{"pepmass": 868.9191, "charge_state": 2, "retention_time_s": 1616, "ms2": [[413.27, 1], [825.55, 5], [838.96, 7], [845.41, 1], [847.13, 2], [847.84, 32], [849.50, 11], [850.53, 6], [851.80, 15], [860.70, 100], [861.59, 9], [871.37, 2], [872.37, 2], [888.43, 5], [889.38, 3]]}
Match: [Carbamyl]-RTEQGSADATTVASSGR
Est. probability: 0.35
Peak annotations:
849.50 y9
850.53 y9 M+1
888.43 b8
889.38 b8 M+1
871.37 b8-NH3
872.37 b8-NH3 M+1
413.27 b3-NH3

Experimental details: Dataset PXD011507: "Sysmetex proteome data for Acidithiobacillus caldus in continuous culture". The sample derives from Acidithiobacillus caldus. The enzyme used for digestion was trypsin. Recorded with CID fragmentation (instrument: LTQ Orbitrap Elite). MS2 resolution: low (0.5 m/z tolerance).